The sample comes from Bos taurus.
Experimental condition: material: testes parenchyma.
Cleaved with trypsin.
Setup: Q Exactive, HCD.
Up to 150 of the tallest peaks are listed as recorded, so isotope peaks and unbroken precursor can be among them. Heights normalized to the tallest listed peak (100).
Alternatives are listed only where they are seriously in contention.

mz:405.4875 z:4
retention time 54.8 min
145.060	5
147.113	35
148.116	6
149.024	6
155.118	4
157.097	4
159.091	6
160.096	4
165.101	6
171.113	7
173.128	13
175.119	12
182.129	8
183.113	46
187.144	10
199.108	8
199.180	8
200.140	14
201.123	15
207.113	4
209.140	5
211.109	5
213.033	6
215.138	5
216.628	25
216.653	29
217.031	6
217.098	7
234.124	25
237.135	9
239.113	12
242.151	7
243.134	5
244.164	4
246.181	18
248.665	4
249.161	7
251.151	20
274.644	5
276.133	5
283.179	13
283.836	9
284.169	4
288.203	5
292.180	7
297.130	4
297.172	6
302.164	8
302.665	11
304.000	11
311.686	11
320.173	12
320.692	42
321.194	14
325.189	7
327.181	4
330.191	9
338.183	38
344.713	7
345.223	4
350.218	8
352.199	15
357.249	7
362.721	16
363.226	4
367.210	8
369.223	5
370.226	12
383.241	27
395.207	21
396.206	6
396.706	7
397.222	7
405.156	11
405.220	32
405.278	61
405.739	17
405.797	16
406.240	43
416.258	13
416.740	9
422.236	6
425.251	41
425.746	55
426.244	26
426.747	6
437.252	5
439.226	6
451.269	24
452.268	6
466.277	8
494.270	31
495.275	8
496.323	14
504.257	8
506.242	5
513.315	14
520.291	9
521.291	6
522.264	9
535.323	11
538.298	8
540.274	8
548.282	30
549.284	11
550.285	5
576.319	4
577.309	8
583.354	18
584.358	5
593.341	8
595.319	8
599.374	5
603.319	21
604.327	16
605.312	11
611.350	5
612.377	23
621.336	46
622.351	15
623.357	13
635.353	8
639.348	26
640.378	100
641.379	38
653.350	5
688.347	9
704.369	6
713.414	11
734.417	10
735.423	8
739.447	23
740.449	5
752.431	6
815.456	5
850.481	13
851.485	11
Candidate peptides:
#1 VTHLSTLQVGSLHVK (99%)
PTMs: none | Calculated monoisotopic mass: 1617.9202 Da | Mass error: +0.4 ppm | Intensity explained: 51% | From protein: Hydroxyacylglutathione hydrolase, mitochondrial (HAGH, Q3B7M2) | Residues: 137-151 | Taxon: Bos taurus | Precursor neutral mass: 1617.921 Da
Assignments:
y_6 640.378
y_8-NH3 2+ 425.746
b_2-H2O 183.113
b_6-H2O 621.336
y_6 2+ 320.692
y_8-H2O 2+ 425.251
y_6 M+1 641.379
b_3 338.183
y_1 147.113
y_3 383.241
b_6 639.348
y_8-NH3 2+ M+1 426.244
b_4 451.269
y_7 739.447
int. GSLH 395.207
int. HL 251.151
y_2 246.181
y_5 583.354
b_2 201.123
int. THL 352.199
y_4 496.323
y_12 4+ 321.194
y_8-NH3 850.481
a_2 173.128
y_5-H2O 2+ 283.179
int. TH 239.113
b_6 2+ 320.173
y_7 2+ 370.226
y_8-NH3 M+1 851.485
y_6-H2O 2+ 311.686
b_7-H2O 734.417
int. TL-CO 187.144
int. HV 237.135
b_5-H2O 520.291
int. LHV 350.218
b_5 538.298
b_7-H2O M+1 735.423
y_5 2+ 292.180
int. LQ 242.151
y_8-NH3 2+ M+2 426.747
b_7 752.431
b_4 M+1 452.268
b_5-H2O M+1 521.291
y_1 M+1 148.116
a_6 611.350
y_7 M+1 740.449
int. SLHV 437.252
int. HV-CO 209.140
y_5 M+1 584.358
int. GS 145.060
int. TL 215.138
y_11-NH3 2+ 576.319
y_4 2+ 248.665
int. VG 157.097